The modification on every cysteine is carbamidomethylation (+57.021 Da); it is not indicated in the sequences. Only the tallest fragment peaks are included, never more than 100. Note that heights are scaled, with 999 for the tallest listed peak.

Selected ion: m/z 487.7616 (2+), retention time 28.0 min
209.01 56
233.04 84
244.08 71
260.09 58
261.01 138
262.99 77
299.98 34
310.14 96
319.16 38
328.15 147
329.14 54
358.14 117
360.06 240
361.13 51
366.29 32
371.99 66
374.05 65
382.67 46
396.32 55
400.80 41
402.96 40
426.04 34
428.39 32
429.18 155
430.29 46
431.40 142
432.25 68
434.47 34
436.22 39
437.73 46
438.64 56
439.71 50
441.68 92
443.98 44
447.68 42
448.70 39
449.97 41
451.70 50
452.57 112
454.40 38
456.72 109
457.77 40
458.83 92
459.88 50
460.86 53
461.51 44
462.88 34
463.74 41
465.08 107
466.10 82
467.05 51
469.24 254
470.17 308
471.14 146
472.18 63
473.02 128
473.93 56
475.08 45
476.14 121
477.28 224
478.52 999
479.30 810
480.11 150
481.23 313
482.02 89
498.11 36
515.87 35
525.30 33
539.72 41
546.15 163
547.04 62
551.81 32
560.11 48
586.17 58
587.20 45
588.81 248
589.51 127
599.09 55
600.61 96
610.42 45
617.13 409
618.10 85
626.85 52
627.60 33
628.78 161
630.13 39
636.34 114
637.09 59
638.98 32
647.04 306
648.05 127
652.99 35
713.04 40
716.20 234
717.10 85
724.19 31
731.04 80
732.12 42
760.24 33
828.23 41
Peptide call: [+42.0106]-ATITSTNPK (99%)
Elemental formula: C41H71N11O16
Precursor mass error: +0.6 ppm
Intensity explained: 25%
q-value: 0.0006
Ions assigned:
y2 244.08
b3-H2O 310.14
b3 328.15
y3 358.14
b4 429.18
b4 iso1 430.29
y8(2+) 431.40
prec-H2O(2+) 478.52
y5 546.15
y5 iso1 547.04
b6 617.13
b6 iso1 618.10
y7 760.24
b8 828.23

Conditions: The protease used was trypsin. Peptides were fragmented with CID. MS2 resolution: low (0.5 m/z tolerance).